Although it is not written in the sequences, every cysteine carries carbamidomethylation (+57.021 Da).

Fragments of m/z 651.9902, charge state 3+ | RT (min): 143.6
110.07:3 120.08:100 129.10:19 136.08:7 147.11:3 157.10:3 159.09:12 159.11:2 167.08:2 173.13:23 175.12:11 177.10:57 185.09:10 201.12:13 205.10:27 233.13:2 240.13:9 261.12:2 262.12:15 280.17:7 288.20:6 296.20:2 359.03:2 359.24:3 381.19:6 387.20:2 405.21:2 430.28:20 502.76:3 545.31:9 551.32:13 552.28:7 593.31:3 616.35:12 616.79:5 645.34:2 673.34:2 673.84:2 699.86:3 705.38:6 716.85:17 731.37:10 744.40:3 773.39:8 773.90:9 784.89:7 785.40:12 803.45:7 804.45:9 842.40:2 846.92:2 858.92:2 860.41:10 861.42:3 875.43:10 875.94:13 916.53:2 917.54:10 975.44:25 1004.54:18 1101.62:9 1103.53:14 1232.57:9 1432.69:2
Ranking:
* GFGFLSLEKDEDADAAIR (99%)
Modified residues: none
Calculated mass: 1952.9480 Da
Precursor error: +0.4 ppm
Matched intensity: 68%
Backbone bonds with an ion: 16 of 17
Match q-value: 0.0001
Precursor neutral mass: 1952.949 Da
What each peak is: 120.08 [imm F] | 173.13 [int(LS-CO)] | 175.12 [y1] | 177.10 [a2] | 201.12 [int(LS)] | 205.10 [b2] | 262.12 [b3] | 288.20 [y2] | 359.24 [y3] | 405.21 [int(GFLS)] | 430.28 [y4] | 545.31 [y5] | 552.28 [y10²⁺] | 616.35 [y6] | 616.79 [y11²⁺] | 673.34 [y12²⁺] | 673.84 [y12²⁺ M+1] | 716.85 [y13²⁺] | 731.37 [y7] | 773.39 [y14²⁺] | 773.90 [y14²⁺ M+1] | 842.40 [y8-H2O] | 846.92 [y15²⁺] | 860.41 [y8] | 875.43 [y16²⁺] | 875.94 [y16²⁺ M+1] | 975.44 [y9] | 1103.53 [y10] | 1232.57 [y11] | 1432.69 [y13]

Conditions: The peptides result from digestion with trypsin. Spectrometer: Q Exactive.